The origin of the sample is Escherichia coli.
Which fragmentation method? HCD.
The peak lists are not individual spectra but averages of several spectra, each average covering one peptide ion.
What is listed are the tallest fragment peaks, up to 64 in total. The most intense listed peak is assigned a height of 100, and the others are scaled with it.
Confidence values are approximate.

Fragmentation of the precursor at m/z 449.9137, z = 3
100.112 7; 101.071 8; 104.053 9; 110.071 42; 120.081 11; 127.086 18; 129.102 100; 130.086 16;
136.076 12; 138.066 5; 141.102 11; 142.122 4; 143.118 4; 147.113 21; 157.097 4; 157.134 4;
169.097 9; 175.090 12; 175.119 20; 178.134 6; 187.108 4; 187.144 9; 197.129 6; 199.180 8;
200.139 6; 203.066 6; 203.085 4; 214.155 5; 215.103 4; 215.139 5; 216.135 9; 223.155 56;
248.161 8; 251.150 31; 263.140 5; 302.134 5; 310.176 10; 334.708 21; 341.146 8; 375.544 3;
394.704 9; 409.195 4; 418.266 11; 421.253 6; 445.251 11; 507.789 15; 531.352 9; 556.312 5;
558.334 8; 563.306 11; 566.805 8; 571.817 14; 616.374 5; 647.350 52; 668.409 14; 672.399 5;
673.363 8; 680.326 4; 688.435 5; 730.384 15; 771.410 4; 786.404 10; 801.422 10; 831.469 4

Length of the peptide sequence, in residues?
A total of 12 residues.

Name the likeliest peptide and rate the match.
SKSDVF(ox)HLGLTK - 0.99

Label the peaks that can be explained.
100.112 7 none; 101.071 8 none; 104.053 9 none; 110.071 42 imm(H); 120.081 11 imm(F); 127.086 18 none; 129.102 100 y1-H2O; 130.086 16 y1-NH3;
136.076 12 none; 138.066 5 none; 141.102 11 none; 142.122 4 none; 143.118 4 none; 147.113 21 y1; 157.097 4 none; 157.134 4 none;
169.097 9 none; 175.090 12 none; 175.119 20 none; 178.134 6 none; 187.108 4 none; 187.144 9 none; 197.129 6 none; 199.180 8 none;
200.139 6 none; 203.066 6 none; 203.085 4 none; 214.155 5 none; 215.103 4 none; 215.139 5 none; 216.135 9 b2; 223.155 56 none;
248.161 8 y2; 251.150 31 none; 263.140 5 none; 302.134 5 SDV internal; 310.176 10 none; 334.708 21 y6²⁺; 341.146 8 none; 375.544 3 none;
394.704 9 none; 409.195 4 b7²⁺; 418.266 11 y4; 421.253 6 HLGL internal; 445.251 11 none; 507.789 15 none; 531.352 9 y5; 556.312 5 none;
558.334 8 none; 563.306 11 none; 566.805 8 y10²⁺; 571.817 14 none; 616.374 5 none; 647.350 52 none; 668.409 14 y6; 672.399 5 none;
673.363 8 none; 680.326 4 b6; 688.435 5 none; 730.384 15 none; 771.410 4 none; 786.404 10 none; 801.422 10 none; 831.469 4 y7

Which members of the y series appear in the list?
y1, y2, y4, y5, y6, y7 and y10.